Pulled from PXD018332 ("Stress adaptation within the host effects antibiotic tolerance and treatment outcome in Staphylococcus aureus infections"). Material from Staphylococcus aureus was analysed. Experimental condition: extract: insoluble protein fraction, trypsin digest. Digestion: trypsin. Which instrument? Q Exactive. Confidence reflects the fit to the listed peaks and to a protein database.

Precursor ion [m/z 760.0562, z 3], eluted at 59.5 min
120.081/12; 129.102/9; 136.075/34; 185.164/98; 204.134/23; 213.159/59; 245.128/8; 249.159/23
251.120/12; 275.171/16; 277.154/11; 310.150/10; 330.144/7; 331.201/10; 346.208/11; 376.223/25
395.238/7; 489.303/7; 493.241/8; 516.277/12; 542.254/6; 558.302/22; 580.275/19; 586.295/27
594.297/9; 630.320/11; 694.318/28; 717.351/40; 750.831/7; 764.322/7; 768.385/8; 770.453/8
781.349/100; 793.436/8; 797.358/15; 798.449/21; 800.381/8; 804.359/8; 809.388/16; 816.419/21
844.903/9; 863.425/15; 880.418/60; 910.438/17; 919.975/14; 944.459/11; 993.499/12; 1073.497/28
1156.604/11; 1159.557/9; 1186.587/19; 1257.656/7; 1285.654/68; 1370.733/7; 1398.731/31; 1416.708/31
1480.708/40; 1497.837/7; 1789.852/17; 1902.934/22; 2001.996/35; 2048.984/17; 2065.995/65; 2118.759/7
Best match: VLYITAHPFNELVSNSM[Oxidation]AAGK
Posterior probability: 99%
Intensity explained: 79%
Bonds covered: 16 of 20
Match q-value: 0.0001
Protein: FMN-dependent NADH:quinone oxidoreductase (azoR, Q932K5)
Species: Staphylococcus aureus
Neutral mass: 2277.147 Da
Peak labels:
781.349 y8
185.164 a2
1285.654 b11
2065.995 y19
880.418 y9
213.159 b2
717.351 y8-CH4SO
1480.708 y14
2001.996 y19-CH4SO
136.075 imm. Y
1398.731 b12
1416.708 y14-CH4SO
694.318 y7
376.223 b3
204.134 y2
249.159 internal LY-CO
1902.934 y18
798.449 b7
816.419 y9-CH4SO
580.275 y6
2048.984 y19-NH3
1789.852 y17
275.171 y3
809.388 y15^2+
120.081 imm. F
993.499 y10
516.277 y6-CH4SO
630.320 y7-CH4SO
277.154 internal LY
346.208 y4
1156.604 b10
310.150 internal TAH
844.903 y16^2+
129.102 y1-H2O
493.241 y5
770.453 a7
245.128 internal PF
800.381 y15-H2O^2+
489.303 b4
764.322 y8-NH3
1257.656 a11